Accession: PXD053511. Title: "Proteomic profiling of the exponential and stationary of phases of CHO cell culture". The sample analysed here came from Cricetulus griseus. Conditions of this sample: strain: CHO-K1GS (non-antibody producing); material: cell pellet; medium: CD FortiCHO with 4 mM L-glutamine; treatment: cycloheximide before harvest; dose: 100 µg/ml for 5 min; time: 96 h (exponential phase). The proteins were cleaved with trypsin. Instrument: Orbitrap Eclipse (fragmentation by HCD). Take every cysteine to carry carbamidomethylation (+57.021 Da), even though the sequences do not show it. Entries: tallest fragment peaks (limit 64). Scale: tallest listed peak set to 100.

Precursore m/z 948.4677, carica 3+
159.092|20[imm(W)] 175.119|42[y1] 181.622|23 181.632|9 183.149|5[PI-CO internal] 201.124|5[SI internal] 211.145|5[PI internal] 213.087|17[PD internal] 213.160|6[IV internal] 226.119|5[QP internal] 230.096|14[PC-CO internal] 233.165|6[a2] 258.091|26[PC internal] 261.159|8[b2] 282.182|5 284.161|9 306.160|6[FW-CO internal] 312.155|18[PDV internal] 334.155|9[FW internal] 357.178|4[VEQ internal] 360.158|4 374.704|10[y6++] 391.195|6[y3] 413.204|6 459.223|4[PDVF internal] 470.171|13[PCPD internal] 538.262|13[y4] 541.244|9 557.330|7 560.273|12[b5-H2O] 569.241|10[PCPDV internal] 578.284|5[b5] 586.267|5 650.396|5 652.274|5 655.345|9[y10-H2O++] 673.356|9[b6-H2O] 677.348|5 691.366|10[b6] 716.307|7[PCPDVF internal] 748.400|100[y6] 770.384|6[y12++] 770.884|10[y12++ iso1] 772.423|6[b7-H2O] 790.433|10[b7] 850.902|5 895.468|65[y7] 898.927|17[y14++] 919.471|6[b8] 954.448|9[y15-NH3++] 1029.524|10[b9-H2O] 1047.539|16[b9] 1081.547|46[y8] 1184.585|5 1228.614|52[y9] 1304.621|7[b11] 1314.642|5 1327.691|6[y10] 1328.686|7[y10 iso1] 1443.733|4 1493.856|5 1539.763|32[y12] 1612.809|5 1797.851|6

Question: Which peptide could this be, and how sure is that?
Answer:
#1 IFTESIVEQPCPDVFWFPIFSER [0.99]

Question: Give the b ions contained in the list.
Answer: b2, b5, b6, b7, b8, b9 and b11.

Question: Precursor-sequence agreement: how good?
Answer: We calculate m/z 948.4632, so the error is +4.8 ppm.

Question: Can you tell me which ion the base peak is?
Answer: m/z: 748.400 | Ion: y6 | Description: the last 6 residues (PIFSER), charge 1+